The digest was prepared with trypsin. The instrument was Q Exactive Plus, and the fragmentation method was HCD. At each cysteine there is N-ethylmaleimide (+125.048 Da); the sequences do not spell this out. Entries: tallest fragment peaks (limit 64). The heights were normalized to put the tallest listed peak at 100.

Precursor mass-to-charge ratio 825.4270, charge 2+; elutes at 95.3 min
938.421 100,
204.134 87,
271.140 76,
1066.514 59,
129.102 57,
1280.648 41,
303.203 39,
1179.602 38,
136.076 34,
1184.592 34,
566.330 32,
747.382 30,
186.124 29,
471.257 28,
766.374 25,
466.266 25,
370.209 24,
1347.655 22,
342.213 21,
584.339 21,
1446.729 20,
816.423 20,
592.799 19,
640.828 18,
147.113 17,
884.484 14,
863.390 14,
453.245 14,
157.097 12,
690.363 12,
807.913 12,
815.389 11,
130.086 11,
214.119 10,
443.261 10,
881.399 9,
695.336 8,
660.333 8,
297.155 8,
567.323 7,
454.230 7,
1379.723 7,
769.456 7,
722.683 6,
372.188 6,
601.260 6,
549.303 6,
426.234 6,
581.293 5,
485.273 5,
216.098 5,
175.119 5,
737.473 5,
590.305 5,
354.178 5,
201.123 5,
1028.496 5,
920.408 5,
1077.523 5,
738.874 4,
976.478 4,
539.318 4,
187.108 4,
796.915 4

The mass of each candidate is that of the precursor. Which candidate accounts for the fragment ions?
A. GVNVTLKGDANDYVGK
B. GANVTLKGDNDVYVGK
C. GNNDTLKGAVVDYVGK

A = GVNVTLKGDANDYVGK. Matching b and y ions: 29 for A, 9 for B and 10 for C.

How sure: 0.99
Assigned peaks: 129.102 -> a(2); 130.086 -> y(1)-NH3; 136.076 -> Imm-Y; 147.113 -> y(1); 157.097 -> b(2); 186.124 -> y(2)-H2O; 187.108 -> y(2)-NH3; 201.123 -> int. VT; 204.134 -> y(2); 214.119 -> int. VN; 271.140 -> b(3); 303.203 -> y(3); 342.213 -> a(4); 370.209 -> b(4); 372.188 -> int. KGDA; 443.261 -> a(5); 453.245 -> b(5)-H2O; 454.230 -> b(5)-NH3; 466.266 -> y(4); 471.257 -> b(5); 566.330 -> b(6)-H2O; 581.293 -> y(5); 584.339 -> b(6); 590.305 -> y(11)(2+); 592.799 -> b(12)(2+); 640.828 -> y(12)(2+); 690.363 -> y(13)(2+); 695.336 -> y(6); 738.874 -> y(14)-NH3(2+); 747.382 -> y(14)(2+); 766.374 -> y(7); 769.456 -> b(8); 796.915 -> y(15)(2+); 816.423 -> parent-H2O(2+); 863.390 -> y(8)-H2O; 881.399 -> y(8); 884.484 -> b(9); 920.408 -> y(9)-H2O; 938.421 -> y(9); 1066.514 -> y(10); 1179.602 -> y(11); 1184.592 -> b(12); 1280.648 -> y(12); 1347.655 -> b(13); 1379.723 -> y(13); 1446.729 -> b(14)